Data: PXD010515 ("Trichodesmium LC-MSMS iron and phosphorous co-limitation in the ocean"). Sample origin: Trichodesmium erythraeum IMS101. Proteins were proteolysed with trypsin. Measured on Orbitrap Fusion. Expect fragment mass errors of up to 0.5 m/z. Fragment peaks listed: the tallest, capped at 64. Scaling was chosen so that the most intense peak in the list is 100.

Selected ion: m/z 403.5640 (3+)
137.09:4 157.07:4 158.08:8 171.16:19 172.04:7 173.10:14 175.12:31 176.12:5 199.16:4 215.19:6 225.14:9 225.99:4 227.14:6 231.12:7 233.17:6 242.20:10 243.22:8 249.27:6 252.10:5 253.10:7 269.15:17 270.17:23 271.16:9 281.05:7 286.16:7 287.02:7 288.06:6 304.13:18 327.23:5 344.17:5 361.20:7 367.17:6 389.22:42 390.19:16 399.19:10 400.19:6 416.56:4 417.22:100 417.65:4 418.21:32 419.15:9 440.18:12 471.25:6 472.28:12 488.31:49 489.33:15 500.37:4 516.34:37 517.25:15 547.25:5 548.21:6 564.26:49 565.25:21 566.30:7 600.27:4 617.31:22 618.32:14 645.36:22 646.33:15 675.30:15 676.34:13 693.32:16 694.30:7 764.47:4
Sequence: RLFVEFLER (0.99)
Calculated monoisotopic mass: 1207.6713 Da
Precursor mass error: -1.0 ppm
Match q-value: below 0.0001
Protein: Magnesium-protoporphyrin IX monomethyl ester [oxidative] cyclase (acsF, Q118B4)
Species: Trichodesmium erythraeum
Peak assignments: 175.12 y(1), 304.13 y(2), 564.26 y(4), 693.32 y(5), 270.17 b(2), 516.34 b(4), 645.36 b(5), 157.07 y(1)-H2O, 158.08 y(1)-NH3, 286.16 y(2)-H2O, 675.30 y(5)-H2O, 253.10 b(2)-NH3, 242.20 a(2), 389.22 a(3), 399.19 b(3)-H2O or y(3)-H2O, 417.22 y(3) or b(3), 517.25 b(4) 13C, 565.25 y(4) 13C, 694.30 y(5) 13C